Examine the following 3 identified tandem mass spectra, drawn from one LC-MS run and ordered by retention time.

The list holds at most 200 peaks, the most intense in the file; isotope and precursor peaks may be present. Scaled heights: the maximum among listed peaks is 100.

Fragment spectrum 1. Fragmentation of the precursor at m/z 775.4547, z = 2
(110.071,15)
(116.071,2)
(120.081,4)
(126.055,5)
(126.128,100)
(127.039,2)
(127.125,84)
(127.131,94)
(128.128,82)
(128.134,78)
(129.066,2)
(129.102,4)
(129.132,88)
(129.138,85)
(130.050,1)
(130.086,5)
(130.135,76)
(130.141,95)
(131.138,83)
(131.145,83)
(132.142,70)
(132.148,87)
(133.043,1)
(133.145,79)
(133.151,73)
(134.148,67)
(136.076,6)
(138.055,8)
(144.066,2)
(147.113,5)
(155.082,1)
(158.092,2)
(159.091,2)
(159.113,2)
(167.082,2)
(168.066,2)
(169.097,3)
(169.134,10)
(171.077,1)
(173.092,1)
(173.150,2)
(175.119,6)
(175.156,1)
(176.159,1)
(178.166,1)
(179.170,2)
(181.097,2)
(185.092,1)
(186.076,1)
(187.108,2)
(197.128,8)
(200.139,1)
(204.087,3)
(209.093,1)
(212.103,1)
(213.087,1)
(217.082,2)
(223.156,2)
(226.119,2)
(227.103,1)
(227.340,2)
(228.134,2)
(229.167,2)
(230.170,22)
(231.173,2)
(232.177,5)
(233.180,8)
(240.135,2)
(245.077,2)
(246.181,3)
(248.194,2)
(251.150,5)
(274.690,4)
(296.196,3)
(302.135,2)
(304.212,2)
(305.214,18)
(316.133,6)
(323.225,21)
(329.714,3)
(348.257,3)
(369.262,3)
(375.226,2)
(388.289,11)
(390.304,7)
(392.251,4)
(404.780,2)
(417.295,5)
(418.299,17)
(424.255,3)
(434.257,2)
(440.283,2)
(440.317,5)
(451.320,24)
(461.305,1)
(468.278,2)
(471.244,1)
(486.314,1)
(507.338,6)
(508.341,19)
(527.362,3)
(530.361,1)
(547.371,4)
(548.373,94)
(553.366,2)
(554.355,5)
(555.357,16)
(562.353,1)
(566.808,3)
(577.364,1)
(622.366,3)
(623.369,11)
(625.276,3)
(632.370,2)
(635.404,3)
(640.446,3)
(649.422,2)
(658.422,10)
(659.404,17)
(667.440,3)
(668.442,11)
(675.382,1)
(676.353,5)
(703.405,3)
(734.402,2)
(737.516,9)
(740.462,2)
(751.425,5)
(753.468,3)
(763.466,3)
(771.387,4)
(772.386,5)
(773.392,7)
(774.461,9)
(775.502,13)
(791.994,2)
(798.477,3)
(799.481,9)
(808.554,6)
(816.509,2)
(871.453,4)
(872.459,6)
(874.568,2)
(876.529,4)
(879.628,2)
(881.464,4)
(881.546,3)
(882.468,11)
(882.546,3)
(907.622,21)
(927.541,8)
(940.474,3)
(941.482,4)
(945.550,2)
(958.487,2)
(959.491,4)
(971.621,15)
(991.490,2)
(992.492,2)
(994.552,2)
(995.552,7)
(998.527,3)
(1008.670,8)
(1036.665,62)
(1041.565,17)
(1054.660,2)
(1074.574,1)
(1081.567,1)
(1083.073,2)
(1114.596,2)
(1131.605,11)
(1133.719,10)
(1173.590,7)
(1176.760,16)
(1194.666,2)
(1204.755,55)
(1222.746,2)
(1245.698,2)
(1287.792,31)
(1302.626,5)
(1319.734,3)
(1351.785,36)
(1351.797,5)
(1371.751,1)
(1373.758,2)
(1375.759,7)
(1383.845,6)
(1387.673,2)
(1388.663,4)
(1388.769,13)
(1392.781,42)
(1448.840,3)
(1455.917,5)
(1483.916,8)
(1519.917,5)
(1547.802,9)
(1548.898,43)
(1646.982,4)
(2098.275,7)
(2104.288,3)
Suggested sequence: [TMTpro]-IHLMQN[Deamidated]GK[TMTpro]
Match confidence: 99%
Also possible: none
PTMs: a TMTpro tag on the N-terminus, deamidation on N6 and a TMTpro tag on K8
Theoretical neutral mass: 1548.8943 Da
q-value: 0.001
Assignments: 110.07 = imm(H) | 126.13 = tag reporter | 127.13 = tag reporter | 127.13 = tag reporter | 128.13 = tag reporter | 128.13 = tag reporter | 129.13 = tag reporter | 129.14 = tag reporter | 130.14 = tag reporter | 130.14 = tag reporter | 131.14 = tag reporter | 131.15 = tag reporter | 132.14 = tag reporter | 132.15 = tag reporter | 133.15 = tag reporter | 133.15 = tag reporter | 134.15 = tag reporter | 305.21 = whole tag | 390.30 = a1+ | 418.30 = b1+ | 451.32 = y1+ | 508.34 = y2+ | 527.36 = a2+ | 555.36 = b2+ | 566.81 = y7++ | 623.37 = y3+ | 640.45 = a3+ | 668.44 = b3+ | 734.40 = y4-NH3+ | 751.43 = y4+ | 799.48 = b4+ | 882.47 = y5+ | 927.54 = b5+ | 995.55 = y6+

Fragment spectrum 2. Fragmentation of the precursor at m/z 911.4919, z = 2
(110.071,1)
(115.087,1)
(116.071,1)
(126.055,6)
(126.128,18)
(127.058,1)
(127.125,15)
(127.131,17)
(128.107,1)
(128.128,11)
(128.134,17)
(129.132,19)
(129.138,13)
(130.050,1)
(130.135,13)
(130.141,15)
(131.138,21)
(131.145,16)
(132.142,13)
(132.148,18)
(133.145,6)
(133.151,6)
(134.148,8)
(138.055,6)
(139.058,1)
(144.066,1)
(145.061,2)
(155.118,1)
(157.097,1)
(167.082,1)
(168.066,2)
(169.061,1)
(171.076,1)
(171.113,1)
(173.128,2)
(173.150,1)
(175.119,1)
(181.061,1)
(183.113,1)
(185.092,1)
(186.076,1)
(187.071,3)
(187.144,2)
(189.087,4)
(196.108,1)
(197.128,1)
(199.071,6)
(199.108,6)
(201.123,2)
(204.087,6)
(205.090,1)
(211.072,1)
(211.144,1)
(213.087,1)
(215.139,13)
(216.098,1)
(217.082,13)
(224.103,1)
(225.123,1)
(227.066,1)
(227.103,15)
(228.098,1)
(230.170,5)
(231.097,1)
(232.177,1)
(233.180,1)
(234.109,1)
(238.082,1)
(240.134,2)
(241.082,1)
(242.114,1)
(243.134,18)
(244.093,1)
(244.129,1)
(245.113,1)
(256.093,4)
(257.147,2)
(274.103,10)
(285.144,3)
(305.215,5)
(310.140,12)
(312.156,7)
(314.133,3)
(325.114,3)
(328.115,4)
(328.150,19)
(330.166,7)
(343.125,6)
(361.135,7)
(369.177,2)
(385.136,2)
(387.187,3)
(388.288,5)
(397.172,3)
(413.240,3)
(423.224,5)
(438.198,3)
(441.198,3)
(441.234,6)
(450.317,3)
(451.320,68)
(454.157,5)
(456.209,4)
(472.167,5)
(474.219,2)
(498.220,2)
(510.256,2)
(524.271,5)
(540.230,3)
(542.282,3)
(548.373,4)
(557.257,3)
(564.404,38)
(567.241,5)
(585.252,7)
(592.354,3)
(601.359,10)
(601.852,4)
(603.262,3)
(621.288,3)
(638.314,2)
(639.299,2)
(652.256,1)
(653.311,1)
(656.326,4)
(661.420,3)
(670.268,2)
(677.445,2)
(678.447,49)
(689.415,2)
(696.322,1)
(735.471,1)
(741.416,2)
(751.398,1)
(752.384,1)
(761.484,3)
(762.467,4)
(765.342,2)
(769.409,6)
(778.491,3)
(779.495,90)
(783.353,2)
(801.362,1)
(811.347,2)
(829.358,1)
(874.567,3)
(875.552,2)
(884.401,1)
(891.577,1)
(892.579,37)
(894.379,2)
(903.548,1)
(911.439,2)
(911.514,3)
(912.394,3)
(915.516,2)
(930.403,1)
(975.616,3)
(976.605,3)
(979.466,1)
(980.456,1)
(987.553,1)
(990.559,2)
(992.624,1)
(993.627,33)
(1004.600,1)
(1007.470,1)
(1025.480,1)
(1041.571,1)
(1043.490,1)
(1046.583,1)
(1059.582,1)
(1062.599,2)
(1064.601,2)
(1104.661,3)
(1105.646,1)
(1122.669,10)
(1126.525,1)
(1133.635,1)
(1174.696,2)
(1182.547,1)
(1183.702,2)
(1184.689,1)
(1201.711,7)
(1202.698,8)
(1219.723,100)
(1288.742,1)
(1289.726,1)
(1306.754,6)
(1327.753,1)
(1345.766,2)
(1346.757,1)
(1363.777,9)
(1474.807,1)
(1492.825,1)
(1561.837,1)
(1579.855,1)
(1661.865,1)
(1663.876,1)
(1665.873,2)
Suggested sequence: LESEGSPETLTNLK[TMTpro]
Match confidence: 99%
Also possible: none
PTMs: a TMTpro tag on K14
Theoretical neutral mass: 1820.9692 Da
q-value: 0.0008
Protein match: Very-long-chain (3R)-3-hydroxyacyl-CoA dehydratase (Hacd3, A6J5D7)
Residues: 133-146
Organism: Rattus norvegicus
Assignments: 126.13 = tag reporter | 127.13 = tag reporter | 127.13 = tag reporter | 128.13 = tag reporter | 128.13 = tag reporter | 129.13 = tag reporter | 129.14 = tag reporter | 130.14 = tag reporter | 130.14 = tag reporter | 131.14 = tag reporter | 131.15 = tag reporter | 132.14 = tag reporter | 132.15 = tag reporter | 133.15 = tag reporter | 133.15 = tag reporter | 134.15 = tag reporter | 145.06 = int(GS) | 157.10 = int(SP-CO) | 167.08 = int(SP-H2O) | 169.06 = int(EG-H2O) | 185.09 = int(SP) | 187.07 = int(EG) | 189.09 = int(ES-CO) | 199.07 = int(ES-H2O) | 199.11 = int(PE-CO) | 213.09 = int(ET-H2O) | 215.14 = a2+ | 216.10 = int(TN) | 217.08 = int(ES) | 224.10 = int(GSP-H2O) | 225.12 = b2-H2O+ | 227.10 = int(PE) | 231.10 = int(ET) | 242.11 = int(GSP) | 243.13 = b2+ | 256.09 = int(SEG-H2O) | 274.10 = int(SEG) | 305.22 = whole tag | 310.14 = int(PET-H2O) | 312.16 = b3-H2O+ | 314.13 = int(SPE) | 328.15 = int(PET) | 330.17 = b3+ | 361.14 = int(SEGS) | 441.20 = b4-H2O+ | 441.23 = int(PETL) | 451.32 = y1+ | 498.22 = b5-H2O+ | 542.28 = int(PETLT) | 564.40 = y2+ | 585.25 = b6-H2O+ | 601.36 = y8-H2O++ | 601.85 = y8-NH3++ | 603.26 = b6+ | 656.33 = int(PETLTN) | 661.42 = y3-NH3+ | 678.45 = y3+ | 761.48 = y4-H2O+ | 762.47 = y4-NH3+ | 779.50 = y4+ | 801.36 = a8+ | 811.35 = b8-H2O+ | 829.36 = b8+ | 874.57 = y5-H2O+ | 875.55 = y5-NH3+ | 892.58 = y5+ | 930.40 = b9+ | 975.62 = y6-H2O+ | 976.61 = y6-NH3+ | 993.63 = y6+ | 1025.48 = b10-H2O+ | 1043.49 = b10+ | 1104.66 = y7-H2O+ | 1105.65 = y7-NH3+ | 1122.67 = y7+ | 1126.53 = b11-H2O+ | 1201.71 = y8-H2O+ | 1202.70 = y8-NH3+ | 1219.72 = y8+ | 1288.74 = y9-H2O+ | 1289.73 = y9-NH3+ | 1306.75 = y9+ | 1345.77 = y10-H2O+ | 1363.78 = y10+ | 1474.81 = y11-H2O+ | 1492.83 = y11+ | 1561.84 = y12-H2O+ | 1579.86 = y12+

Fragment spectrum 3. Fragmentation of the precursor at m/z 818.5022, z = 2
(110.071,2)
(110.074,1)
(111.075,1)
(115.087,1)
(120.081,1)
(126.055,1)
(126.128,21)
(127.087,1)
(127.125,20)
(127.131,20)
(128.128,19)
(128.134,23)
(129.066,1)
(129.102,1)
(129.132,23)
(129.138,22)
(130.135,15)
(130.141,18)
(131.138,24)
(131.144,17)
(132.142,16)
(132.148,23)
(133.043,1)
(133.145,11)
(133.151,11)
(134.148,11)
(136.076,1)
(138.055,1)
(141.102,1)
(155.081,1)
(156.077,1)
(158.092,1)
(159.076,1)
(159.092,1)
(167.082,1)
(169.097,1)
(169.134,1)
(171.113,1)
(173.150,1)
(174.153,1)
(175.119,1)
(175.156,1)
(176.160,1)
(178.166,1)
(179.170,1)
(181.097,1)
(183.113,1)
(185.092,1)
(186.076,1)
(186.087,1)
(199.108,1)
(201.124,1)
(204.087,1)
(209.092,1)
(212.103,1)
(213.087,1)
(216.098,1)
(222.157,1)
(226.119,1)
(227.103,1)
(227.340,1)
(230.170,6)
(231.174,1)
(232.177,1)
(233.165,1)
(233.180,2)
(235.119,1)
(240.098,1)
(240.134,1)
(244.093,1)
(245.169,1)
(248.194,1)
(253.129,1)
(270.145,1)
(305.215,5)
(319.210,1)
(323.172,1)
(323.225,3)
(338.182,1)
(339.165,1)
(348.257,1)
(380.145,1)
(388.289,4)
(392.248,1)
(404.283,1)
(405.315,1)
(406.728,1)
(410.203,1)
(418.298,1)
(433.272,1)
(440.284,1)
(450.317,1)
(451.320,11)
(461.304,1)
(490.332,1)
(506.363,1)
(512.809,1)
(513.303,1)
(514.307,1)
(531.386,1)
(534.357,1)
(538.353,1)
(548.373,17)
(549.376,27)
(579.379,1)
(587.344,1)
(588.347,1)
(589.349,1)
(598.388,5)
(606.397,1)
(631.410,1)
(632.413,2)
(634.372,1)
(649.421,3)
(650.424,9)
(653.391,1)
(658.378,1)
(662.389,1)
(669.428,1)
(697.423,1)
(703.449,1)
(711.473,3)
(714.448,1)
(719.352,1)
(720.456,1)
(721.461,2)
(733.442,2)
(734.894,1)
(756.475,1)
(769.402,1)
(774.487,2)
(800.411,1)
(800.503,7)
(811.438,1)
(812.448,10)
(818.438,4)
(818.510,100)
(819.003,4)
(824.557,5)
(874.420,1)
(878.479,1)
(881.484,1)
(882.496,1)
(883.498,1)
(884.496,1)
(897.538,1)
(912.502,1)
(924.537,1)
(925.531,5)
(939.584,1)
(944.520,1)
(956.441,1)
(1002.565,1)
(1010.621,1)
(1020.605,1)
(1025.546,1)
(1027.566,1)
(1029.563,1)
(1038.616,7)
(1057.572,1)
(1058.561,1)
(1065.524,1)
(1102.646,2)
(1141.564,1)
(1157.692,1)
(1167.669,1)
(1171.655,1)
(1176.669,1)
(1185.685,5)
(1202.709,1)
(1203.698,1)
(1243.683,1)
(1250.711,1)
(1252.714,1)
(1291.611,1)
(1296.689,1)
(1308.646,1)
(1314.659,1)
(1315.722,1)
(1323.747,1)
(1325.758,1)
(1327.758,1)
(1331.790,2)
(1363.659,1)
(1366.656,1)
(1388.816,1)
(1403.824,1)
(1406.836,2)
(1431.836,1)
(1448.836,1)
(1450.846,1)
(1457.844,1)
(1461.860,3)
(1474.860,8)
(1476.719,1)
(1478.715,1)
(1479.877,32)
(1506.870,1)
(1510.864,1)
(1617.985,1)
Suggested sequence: K[TMTpro]TYDLLFK[TMTpro]
Match confidence: 90%
Also possible: [TMTpro]-KTYDLLFK[TMTpro], probability 5%
PTMs: a TMTpro tag on K1 and a TMTpro tag on K8
Theoretical neutral mass: 1634.9893 Da
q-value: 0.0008
Protein match: Ras-related protein Rab-10 (Rab10, P35281)
Residues: 4-11
Organism: Rattus norvegicus
Assignments (best match): 120.08 = imm(F) | 126.13 = tag reporter | 127.13 = tag reporter | 127.13 = tag reporter | 128.13 = tag reporter | 128.13 = tag reporter | 129.13 = tag reporter | 129.14 = tag reporter | 130.14 = tag reporter | 130.14 = tag reporter | 131.14 = tag reporter | 131.14 = tag reporter | 132.14 = tag reporter | 132.15 = tag reporter | 133.15 = tag reporter | 133.15 = tag reporter | 134.15 = tag reporter | 136.08 = imm(Y) | 305.22 = whole tag | 380.15 = int(TYD) | 405.32 = a1+ | 406.73 = b4++ | 451.32 = y1+ | 506.36 = a2+ | 534.36 = b2+ | 598.39 = y2+ | 669.43 = a3+ | 697.42 = b3+ | 711.47 = y3+ | 812.45 = b4+ | 824.56 = y4+ | 897.54 = a5+ | 925.53 = b5+ | 939.58 = y5+ | 1010.62 = a6+ | 1020.61 = b6-H2O+ | 1038.62 = b6+ | 1102.65 = y6+ | 1157.69 = a7+ | 1167.67 = b7-H2O+ | 1185.69 = b7+ | 1203.70 = y7+

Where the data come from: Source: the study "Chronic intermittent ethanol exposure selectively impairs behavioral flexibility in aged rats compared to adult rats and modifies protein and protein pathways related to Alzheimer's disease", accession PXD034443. The sample analysed here came from Rattus norvegicus. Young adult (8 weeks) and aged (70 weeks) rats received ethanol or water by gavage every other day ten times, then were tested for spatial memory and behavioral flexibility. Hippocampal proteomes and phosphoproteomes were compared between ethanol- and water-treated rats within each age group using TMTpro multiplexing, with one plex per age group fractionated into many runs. Conditions of this sample: material: hippocampus; time: young adult (8 weeks old at start); tmt mix: ethanol gavage and water gavage rats; fraction: 11. Enzyme used for proteolysis: trypsin. Acquired on Q Exactive HF.